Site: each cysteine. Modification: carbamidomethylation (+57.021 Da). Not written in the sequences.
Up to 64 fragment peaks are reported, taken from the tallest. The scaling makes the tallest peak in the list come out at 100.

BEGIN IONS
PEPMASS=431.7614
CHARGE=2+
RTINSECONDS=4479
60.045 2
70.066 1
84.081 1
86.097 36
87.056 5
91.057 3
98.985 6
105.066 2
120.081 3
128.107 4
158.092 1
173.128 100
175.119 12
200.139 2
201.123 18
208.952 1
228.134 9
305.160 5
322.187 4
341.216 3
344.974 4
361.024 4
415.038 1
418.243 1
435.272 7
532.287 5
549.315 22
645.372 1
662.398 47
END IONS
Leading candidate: SILNLFR
Conf.: 98%
Modified residues: none
Molecular formula: C40H67N11O10
Calculated monoisotopic mass: 861.5072 Da
Mass error: +1.2 ppm
From protein: G-protein coupled receptors family 1 profile domain-containing protein (DPMN_185318, A0A9D4DLZ0)
Order taken from the database: S1-I2
Explained peaks:
60.045	a1+
86.097	immonium L/I
87.056	immonium N
120.081	immonium F
158.092	y1-NH3+
173.128	a2+
175.119	y1+
200.139	internal-LN-CO
201.123	b2+
228.134	internal-LN
305.160	y2-NH3+
322.187	y2+
341.216	internal-ILN
418.243	y3-NH3+
435.272	y3+
532.287	y4-NH3+
549.315	y4+
645.372	y5-NH3+
662.398	y5+

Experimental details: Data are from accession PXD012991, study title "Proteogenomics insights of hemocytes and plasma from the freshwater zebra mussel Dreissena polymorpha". Biological source: Dreissena polymorpha. Protease: trypsin. Instrument = Q Exactive.